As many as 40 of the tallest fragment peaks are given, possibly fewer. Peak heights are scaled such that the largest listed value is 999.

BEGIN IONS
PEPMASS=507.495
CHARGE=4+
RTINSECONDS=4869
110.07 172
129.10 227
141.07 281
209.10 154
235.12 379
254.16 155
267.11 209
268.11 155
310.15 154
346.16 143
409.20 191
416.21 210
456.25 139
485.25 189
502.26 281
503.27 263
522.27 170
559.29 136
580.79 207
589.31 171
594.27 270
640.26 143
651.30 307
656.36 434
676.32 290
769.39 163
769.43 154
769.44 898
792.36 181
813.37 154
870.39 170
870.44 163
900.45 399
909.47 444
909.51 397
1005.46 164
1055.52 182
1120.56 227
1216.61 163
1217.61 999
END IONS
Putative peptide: TAHQSSPTPHIH[+57.0215]SSPTER 0.15; else TAHQSSPTPH[+57.0215]IHSSPTER 0.10; else TAH[+57.0215]QSSPTPHIHSSPTER 0.05
The fragments leave the site open.
Observed mass: 2025.951 Da
What each peak is (first sequence):
imm. H	110.07
b3	310.15
b7-H2O++	346.16
y4	502.26
b6-H2O	594.27
y11-NH3++	651.30
y6	676.32
b8-H2O	792.36
y7	870.39
y9	1120.56
y10	1217.61

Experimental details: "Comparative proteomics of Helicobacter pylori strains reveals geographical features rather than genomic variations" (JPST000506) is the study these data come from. Sample details: organism: Helicobacter pylori. Proteolysis: trypsin.